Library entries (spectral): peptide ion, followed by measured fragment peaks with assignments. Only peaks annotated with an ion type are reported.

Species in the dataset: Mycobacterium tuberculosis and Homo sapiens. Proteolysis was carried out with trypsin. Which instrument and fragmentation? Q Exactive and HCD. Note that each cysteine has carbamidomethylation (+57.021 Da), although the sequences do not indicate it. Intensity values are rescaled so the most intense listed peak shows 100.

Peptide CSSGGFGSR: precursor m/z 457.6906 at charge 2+
BEGIN PEAKS
'120.08' '44' (immonium F)
'133.04' '55' (a1)
'175.12' '25' (y1)
'220.07' '51' (a2)
'248.07' '21' (b2)
'319.17' '20' (y3)
'466.24' '15' (y4)
'523.26' '25' (y5)
'580.28' '51' (y6)
'667.31' '100' (y7)
'754.34' '42' (y8)
END PEAKS
Chance of being right: 0.99

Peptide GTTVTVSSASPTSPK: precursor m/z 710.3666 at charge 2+
BEGIN PEAKS
'129.10' '13' (y1-H2O)
'147.11' '12' (y1)
'173.13' '27' (internal TV-CO)
'201.12' '22' (internal TV)
'242.11' '60' (b3-H2O)
'244.16' '32' (y2)
'260.12' '12' (b3)
'313.19' '11' (y3-H2O)
'331.20' '19' (y3)
'341.18' '23' (b4-H2O)
'442.23' '15' (b5-H2O)
'529.30' '42' (y5)
'616.33' '22' (y6)
'774.40' '27' (y8)
'861.43' '100' (y9)
'960.50' '38' (y10)
'1061.54' '69' (y11)
END PEAKS
Chance of being right: 0.99

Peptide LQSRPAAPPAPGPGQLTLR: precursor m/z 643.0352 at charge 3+
BEGIN PEAKS
'101.07' '9' (immonium Q)
'127.09' '13' (internal PG-CO)
'155.08' '21' (internal PG)
'169.10' '10' (internal PA)
'175.12' '16' (y1)
'195.11' '9' (internal PP)
'266.15' '13' (internal APP)
'283.14' '8' (internal PGQ)
'362.71' '9' (b7++)
'392.74' '45' (y7++)
'411.24' '41' (b8++)
'421.25' '8' (y8++)
'459.76' '14' (b9++)
'469.77' '83' (y9++)
'485.28' '8' (b4)
'495.28' '8' (b10++)
'502.34' '14' (y4)
'602.34' '25' (y12++)
'630.39' '9' (y5)
'670.39' '12' (y6-NH3)
'687.41' '26' (y6)
'696.41' '38' (a7)
'724.41' '93' (b7)
'784.47' '46' (y7)
'841.49' '59' (y8)
'843.48' '12' (y17++)
'938.54' '100' (y9)
'961.56' '79' (a10)
'989.55' '68' (b10)
'1009.58' '12' (y10)
'1106.64' '19' (y11)
END PEAKS
Chance of being right: 0.99